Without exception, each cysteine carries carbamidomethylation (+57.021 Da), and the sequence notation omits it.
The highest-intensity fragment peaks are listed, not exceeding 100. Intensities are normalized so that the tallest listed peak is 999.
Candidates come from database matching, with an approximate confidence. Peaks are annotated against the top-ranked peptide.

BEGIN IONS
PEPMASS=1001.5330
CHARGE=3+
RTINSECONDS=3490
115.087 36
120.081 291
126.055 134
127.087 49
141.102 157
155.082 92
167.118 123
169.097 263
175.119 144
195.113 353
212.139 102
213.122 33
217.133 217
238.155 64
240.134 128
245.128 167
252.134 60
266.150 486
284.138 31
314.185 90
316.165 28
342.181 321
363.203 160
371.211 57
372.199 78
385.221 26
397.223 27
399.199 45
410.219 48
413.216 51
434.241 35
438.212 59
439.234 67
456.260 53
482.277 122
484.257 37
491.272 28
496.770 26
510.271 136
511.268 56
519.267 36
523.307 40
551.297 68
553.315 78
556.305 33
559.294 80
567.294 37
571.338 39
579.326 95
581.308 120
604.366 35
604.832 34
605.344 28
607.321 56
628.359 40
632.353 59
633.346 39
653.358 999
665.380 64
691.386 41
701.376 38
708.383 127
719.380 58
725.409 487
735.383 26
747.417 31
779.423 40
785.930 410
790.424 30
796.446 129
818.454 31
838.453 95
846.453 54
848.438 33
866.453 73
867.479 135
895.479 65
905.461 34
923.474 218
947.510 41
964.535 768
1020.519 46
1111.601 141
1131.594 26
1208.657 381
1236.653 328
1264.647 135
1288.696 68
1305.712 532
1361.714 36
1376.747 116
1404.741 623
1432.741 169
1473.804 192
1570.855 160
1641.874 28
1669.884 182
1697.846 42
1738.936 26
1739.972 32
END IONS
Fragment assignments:
mz,ion
175.119,y1+
571.338,y4+
628.359,y5+
725.409,y6+
363.203,y6++
796.446,y7+
867.479,y8+
434.241,y8++
964.535,y9+
1111.601,y10+
556.305,y10++
1208.657,y11+
604.832,y11++
1305.712,y12+
653.358,y12++
1376.747,y13+
1473.804,y14+
1570.855,y15+
785.930,y15++
1641.874,y16+
1738.936,y17+
372.199,b4+
519.267,b5+
632.353,b6+
719.380,b7+
866.453,b8+
923.474,b9+
1020.519,b10+
559.294,b11++
1264.647,b12+
1361.714,b13+
1432.741,b14+
708.383,y6-NH3+
779.423,y7-NH3+
947.510,y9-NH3+
1288.696,y12-NH3+
701.376,b7-H2O+
848.438,b8-H2O+
905.461,b9-H2O+
491.272,a5+
691.386,a7+
838.453,a8+
895.479,a9+
1236.653,a12+
1404.741,a14+
127.087,GP-CO internal
141.102,PA-CO internal
155.082,GP internal
167.118,PP-CO internal
169.097,PA internal
195.113,PP internal
217.133,PF-CO internal
240.134,PAA internal
245.128,PF internal
252.134,GPP internal
266.150,PAP internal
284.138,PW internal
316.165,FPA internal
342.181,PPF internal
397.223,PWL internal
413.216,PFPA internal
438.212,PGPW internal
439.234,PPFP internal
484.257,PFPAA internal
510.271,PPFPA internal
551.297,PGPWL internal
581.308,PPFPAA internal
607.321,PPFPAP internal
120.081,Imm-F
Peptide candidates:
1) GSARFLSFGPPFPAPPAPPFPAAPGPWLR - 0.99
Theoretical neutral mass: 3001.5755 Da
Share of listed intensity explained: 86%
Bonds covered: 23 of 28
Precursor neutral mass: 3001.577 Da
Residues whose order the peaks leave open: G1-R4, P26-L28

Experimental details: The sample: run type: standard. How were the ions fragmented? By HCD. The sample consists of synthetic peptides.